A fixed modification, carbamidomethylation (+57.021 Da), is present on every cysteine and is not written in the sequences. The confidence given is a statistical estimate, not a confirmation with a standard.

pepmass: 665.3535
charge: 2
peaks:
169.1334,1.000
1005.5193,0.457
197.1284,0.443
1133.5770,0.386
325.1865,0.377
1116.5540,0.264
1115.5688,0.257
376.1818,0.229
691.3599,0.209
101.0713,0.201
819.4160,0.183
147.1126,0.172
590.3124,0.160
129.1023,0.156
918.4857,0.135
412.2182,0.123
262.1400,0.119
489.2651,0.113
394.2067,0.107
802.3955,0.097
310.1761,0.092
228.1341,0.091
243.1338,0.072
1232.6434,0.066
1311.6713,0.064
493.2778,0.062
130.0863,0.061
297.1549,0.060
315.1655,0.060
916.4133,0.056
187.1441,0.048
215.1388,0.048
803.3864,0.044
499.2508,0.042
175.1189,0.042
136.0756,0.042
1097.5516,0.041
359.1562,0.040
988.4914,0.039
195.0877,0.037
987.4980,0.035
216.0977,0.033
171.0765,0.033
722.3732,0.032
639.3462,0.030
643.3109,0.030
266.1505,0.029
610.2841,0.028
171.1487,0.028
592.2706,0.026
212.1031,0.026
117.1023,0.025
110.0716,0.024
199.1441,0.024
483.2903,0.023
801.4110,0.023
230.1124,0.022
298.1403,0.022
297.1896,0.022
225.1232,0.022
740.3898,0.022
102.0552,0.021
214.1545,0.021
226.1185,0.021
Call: PVQSVQTTINDK
How sure: near certain, 99%
Next best: n/a
Mods: none
Elemental formula: C56H96N16O21
Error: -0.9 ppm
Species: Danio rerio
Residues the ladder does not order: none
Annotated peaks: {"a2": 169.1334, "y9": 1005.5193, "b2": 197.1284, "y10": 1133.5770, "b3": 325.1865, "y10-NH3": 1116.5540, "y10-H2O": 1115.5688, "y3": 376.1818, "y6": 691.3599, "imm(Q)": 101.0713, "y7": 819.4160, "y1": 147.1126, "y5": 590.3124, "y1-H2O": 129.1023, "y8": 918.4857, "b4": 412.2182, "y2": 262.1400, "y4": 489.2651, "b4-H2O": 394.2067, "y7-NH3": 802.3955, "VQ internal": 228.1341, "y11": 1232.6434, "b5-H2O": 493.2778, "y1-NH3": 130.0863, "VQS-H2O internal": 297.1549, "VQS internal": 315.1655, "TI-CO internal": 187.1441, "TI internal": 215.1388, "y3-NH3": 359.1562, "y9-NH3": 988.4914, "QS internal": 216.0977, "b6": 639.3462, "QT-H2O internal": 212.1031, "y7-H2O": 801.4110, "QT internal": 230.1124, "a3": 297.1896, "b7": 740.3898}

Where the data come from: Sample from Danio rerio. Experimental condition: material: larval heads. Digestion: trypsin. Acquired on Q Exactive. The peak lists were processed by MaxQuant, which moves fragments of known charge to their 1+ m/z.